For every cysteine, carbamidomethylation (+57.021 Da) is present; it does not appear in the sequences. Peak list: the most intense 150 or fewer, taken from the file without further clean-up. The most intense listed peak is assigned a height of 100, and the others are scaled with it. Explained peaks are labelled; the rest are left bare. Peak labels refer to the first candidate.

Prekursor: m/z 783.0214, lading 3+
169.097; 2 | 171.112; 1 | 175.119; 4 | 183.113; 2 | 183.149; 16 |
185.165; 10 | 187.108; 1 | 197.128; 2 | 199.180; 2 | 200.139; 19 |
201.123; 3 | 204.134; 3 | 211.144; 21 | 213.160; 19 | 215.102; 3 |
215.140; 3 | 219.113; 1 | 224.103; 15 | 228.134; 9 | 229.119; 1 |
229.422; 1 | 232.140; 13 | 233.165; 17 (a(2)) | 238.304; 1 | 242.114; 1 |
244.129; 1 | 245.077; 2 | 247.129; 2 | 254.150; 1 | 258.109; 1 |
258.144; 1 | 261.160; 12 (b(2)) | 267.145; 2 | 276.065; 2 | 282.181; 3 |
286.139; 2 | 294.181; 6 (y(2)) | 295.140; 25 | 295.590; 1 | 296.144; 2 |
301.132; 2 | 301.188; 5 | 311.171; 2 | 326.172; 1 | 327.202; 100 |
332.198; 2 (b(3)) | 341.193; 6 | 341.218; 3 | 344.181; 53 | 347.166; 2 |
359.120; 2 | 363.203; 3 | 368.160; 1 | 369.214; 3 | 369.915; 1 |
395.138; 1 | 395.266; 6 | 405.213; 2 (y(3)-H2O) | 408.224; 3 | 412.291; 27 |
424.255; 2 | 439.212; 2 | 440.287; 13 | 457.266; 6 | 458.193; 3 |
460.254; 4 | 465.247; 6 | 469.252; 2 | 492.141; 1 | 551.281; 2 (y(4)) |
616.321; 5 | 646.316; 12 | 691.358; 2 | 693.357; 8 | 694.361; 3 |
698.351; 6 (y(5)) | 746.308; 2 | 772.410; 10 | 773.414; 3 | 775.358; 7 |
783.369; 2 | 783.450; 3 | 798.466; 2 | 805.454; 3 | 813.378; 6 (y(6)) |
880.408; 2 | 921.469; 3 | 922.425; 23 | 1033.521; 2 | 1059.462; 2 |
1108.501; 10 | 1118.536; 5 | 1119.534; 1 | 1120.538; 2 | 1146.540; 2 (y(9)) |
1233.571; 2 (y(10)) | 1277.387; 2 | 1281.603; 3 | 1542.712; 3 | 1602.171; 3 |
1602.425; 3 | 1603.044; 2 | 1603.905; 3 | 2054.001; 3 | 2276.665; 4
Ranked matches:
#1 IFAYCDTDKSGYIDFQEFK: fairly confident
Modified residues: only the fixed ones
Matched intensity: 9%
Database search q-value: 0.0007
Protein's organism: Schistosoma mansoni
Measured neutral mass: 2346.042 Da

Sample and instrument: Taxonomy: Schistosoma mansoni. Conditions of this sample: material: esophageal fragment; time: adult, 45 days after mouse infection. Digested with trypsin.